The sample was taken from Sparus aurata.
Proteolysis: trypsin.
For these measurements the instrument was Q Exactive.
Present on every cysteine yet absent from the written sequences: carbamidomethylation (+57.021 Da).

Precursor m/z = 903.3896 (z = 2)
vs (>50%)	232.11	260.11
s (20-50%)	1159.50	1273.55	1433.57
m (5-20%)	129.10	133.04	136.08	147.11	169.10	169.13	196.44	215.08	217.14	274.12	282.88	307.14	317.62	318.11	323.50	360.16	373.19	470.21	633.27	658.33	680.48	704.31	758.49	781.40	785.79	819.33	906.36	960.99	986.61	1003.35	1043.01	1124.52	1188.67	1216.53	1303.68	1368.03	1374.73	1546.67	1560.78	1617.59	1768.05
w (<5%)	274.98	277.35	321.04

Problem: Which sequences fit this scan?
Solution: CVICGGPGVSDAYYCK
Confidence: 99%

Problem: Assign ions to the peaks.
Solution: 129.10 -> y1-H2O+, 133.04 -> a1+, 136.08 -> imm Y, 147.11 -> y1+, 232.11 -> a2+, 260.11 -> b2+, 274.12 -> IC internal, 307.14 -> y2+, 373.19 -> b3+, 470.21 -> y3+, 633.27 -> y4+, 704.31 -> y5+, 819.33 -> y6+, 906.36 -> y7+, 1159.50 -> y10+, 1216.53 -> y11+, 1273.55 -> y12+, 1433.57 -> y13+, 1546.67 -> y14+

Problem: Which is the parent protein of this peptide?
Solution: PHD finger protein 5A (PHF5A, A0A671U053), residues 81 to 96.